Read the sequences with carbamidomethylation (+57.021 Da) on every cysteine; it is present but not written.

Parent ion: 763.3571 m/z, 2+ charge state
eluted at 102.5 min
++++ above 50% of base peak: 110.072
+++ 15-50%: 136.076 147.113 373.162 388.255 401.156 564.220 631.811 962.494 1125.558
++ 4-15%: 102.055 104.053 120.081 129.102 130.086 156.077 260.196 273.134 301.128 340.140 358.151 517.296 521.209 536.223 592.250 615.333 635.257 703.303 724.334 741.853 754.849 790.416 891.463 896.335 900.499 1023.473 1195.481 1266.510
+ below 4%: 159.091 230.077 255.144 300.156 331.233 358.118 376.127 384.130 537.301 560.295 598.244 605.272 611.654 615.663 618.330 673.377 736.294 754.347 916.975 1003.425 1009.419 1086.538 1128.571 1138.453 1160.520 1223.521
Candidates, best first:
  [Carbamyl]-GYHYATCLEGALK (99%)
Chemical formula: C67H100N18O21S; Calculated mass: 1524.7031 Da; Intensity explained: 77%; Protein: Glutamine--fructose-6-phosphate aminotransferase [isomerizing] 1 (GFPT1, Q06210)
Fragment ions:
102.055  immonium E
110.072  immonium H
129.102  y1-H2O
130.086  y1-NH3
136.076  immonium Y
147.113  y1
260.196  y2
273.134  internal YH-CO
300.156  internal LEG
301.128  internal YH
331.233  y3
373.162  a3
388.255  y4
401.156  b3
517.296  y5
536.223  a4
564.220  b4
598.244  b10++
631.811  y11++
635.257  b5
754.347  prec-H2O++
754.849  prec-NH3++
790.416  y7
891.463  y8
896.335  b7
962.494  y9
1009.419  b8
1125.558  y10
1138.453  b9
1195.481  b10
1266.510  b11

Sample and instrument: Sample species: Homo sapiens. Recorded for this sample: material: cultured cells; method: SILAC triplex (light, medium, heavy), Q Exactive HCD DDA; mixed cell types: embryonic stem cells, embryonic stem cell-derived MSC, bone marrow-derived MSC; extract: cytosolic protein fraction; fraction: 8. The digesting enzyme was trypsin. How were the ions fragmented? By HCD.